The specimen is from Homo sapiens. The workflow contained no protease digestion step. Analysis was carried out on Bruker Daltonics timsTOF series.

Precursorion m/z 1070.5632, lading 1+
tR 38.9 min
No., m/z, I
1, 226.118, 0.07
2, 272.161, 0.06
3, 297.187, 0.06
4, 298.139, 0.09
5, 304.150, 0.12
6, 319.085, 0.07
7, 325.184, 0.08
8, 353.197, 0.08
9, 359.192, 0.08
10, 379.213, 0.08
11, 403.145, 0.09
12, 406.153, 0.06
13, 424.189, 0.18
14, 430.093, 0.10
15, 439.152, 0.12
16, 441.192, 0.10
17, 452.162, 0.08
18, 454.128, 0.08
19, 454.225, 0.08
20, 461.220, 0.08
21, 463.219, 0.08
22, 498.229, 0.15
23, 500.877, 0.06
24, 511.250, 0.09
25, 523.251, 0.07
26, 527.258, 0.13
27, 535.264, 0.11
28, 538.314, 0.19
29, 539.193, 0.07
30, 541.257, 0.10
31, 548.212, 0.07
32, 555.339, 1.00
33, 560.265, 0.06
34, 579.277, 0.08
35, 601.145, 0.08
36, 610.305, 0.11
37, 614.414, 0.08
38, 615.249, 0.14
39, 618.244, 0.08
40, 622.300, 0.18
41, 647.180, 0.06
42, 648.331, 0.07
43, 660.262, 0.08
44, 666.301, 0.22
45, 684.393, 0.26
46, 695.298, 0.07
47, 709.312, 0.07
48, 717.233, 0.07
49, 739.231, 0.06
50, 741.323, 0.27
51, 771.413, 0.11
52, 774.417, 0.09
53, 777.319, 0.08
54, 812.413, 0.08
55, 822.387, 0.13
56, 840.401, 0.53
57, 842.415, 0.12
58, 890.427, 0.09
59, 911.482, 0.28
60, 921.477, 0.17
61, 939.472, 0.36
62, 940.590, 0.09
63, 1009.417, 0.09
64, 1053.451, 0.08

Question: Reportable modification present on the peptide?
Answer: No modifications to list.

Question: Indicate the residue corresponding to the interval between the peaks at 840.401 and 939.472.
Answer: Taking the difference yields 99.071, in agreement with valine (V), residue mass 99.068.

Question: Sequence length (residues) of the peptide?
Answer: The peptide has 11 residues.

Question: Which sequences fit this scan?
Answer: GELSEPAGVVL (very high)

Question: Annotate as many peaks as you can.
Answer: internal PAG = 226.118, a3 = 272.161, internal EPA = 298.139, internal PAGV = 325.184, b5-H2O = 498.229, y6 = 555.339, b7-H2O = 666.301, y7 = 684.393, b8 = 741.323, y8 = 771.413, a9 = 812.413, b9-H2O = 822.387, b9 = 840.401, a10 = 911.482, b10-H2O = 921.477, b10 = 939.472

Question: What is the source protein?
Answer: Seizure 6-like protein 2 (SEZ6L2, Q6UXD5), residues 529 to 539.